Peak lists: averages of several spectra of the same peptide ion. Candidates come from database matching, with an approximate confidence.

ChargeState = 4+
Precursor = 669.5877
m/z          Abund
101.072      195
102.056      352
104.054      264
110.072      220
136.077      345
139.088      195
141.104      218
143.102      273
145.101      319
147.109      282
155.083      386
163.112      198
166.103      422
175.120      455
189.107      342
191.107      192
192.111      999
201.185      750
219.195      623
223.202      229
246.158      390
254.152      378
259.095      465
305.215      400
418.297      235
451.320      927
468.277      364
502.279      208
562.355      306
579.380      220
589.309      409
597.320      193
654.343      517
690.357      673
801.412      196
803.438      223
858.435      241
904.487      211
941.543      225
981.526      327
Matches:
* (itraq8)-YEGFGPN(deam)GSMIIAETLTSNVNR (0.99)
Modifications: an iTRAQ 8-plex tag on the N-terminus and deamidation on N7
Formula: C109[13C]7H183N30[15N]O39S
Calculated mass: 2674.3215 Da
Intensity explained: 35%
Backbone bonds with an ion: 11 of 21
From protein: Probable transcriptional regulatory protein YeeN (yeeN, P0A8A2)
Residues: 84-105
Species: Escherichia coli
Assigned peaks: 175.120 y1+; 502.279 y4+; 589.309 y5+; 690.357 y6+; 803.438 y7+; 904.487 y8+; 468.277 b1+; 597.320 b2+; 654.343 b3+; 801.412 b4+; 858.435 b5+; 102.056 immonium E; 104.054 immonium M; 136.077 immonium Y; 305.215 whole tag

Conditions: The analysed material came from Escherichia coli. Ions fragmented via HCD.